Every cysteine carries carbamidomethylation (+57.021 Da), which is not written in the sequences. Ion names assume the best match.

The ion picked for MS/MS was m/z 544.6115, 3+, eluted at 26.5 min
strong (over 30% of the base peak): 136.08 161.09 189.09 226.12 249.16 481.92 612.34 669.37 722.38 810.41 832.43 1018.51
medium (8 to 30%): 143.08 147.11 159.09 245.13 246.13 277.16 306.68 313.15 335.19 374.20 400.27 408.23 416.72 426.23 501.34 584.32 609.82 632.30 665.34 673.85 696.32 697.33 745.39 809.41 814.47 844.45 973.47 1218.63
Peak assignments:
- y1+, 147.11
- y3+, 400.27
- y5++, 306.68
- y6+, 669.37
- y6++, 335.19
- y7+, 832.43
- y7++, 416.72
- y8+, 1018.51
- y10+, 1218.63
- y10++, 609.82
- y11++, 673.85
- y12++, 722.38
- y12+++, 481.92
- b2+, 189.09
- y11-NH3++, 665.34
- a2+, 161.09
- int(PQ), 226.12
- int(PQS), 313.15
- int(PQSI), 426.23
- Imm-Y, 136.08
- Imm-W, 159.09
Peptide candidates:
#1 STPQSIWYGPDRPK, probability 0.99
Mods: none | Chemical formula: C74H110N20O22 | Theoretical neutral mass: 1630.8104 Da | Precursor error: +1.4 ppm | Intensity explained: 65% | Cleavages seen: 9 of 13 | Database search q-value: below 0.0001 | Precursor neutral mass: 1630.813 Da | Stretches of unproven order: S1-T2, S5-I6, P10-D11, R12-P13

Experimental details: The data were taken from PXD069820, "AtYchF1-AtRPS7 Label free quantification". Source organism: Arabidopsis thaliana. The sample: material: whole seedlings; time: 11 days old. Digestion enzyme: trypsin. Acquisition: HCD on Orbitrap Fusion Lumos.